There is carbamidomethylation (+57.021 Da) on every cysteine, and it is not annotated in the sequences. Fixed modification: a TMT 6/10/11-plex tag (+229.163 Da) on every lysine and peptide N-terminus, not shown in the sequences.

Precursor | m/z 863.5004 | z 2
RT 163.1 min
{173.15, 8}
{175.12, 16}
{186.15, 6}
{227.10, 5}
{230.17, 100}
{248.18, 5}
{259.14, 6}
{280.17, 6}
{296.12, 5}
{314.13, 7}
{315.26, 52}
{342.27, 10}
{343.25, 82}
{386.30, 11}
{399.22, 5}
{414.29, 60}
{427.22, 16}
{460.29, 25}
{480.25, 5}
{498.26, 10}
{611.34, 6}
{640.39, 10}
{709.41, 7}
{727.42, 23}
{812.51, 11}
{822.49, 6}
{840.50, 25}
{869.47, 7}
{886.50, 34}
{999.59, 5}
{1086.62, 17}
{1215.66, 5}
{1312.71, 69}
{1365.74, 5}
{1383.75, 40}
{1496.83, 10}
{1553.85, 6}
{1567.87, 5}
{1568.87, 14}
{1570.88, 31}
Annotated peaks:
y1	175.12
y4	460.29
y8	886.50
y9	999.59
y10	1086.62
y11	1215.66
y12	1312.71
y13	1383.75
b1	343.25
b2	414.29
b4	640.39
b5	727.42
b6	840.50
y2-NH3	259.14
y8-NH3	869.47
y13-H2O	1365.74
b5-H2O	709.41
b6-H2O	822.49
a1	315.26
a2	386.30
a6	812.51
int(PE)	227.10
int(PES-H2O)	296.12
int(PES)	314.13
int(PESI)	427.22
int(PSLEA)	498.26
int(PSLEAL)	611.34
cleaved tag	230.17
Best hit: IAPESIPSLEALTR - high
Modifications: only the fixed ones
Monoisotopic mass: 1724.9875 Da
Precursor error: -0.7 ppm
Intensity explained: 86%
Backbone bonds with an ion: 8 of 13
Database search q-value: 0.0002
From protein: Surfactant protein C (SFTPC, P11686)
Order taken from the database: P7-E10, A11-T13

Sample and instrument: The analysed material came from Homo sapiens. Conditions of this sample: material: lung tissue; clinical group: never-smoker lung adenocarcinoma without EGFR or ALK alteration; extract: tryptic peptides, high-pH reversed-phase fraction, global proteome; fraction: 4. Proteolysis: trypsin. The fragmentation method was HCD, and the measurements were made on Q Exactive.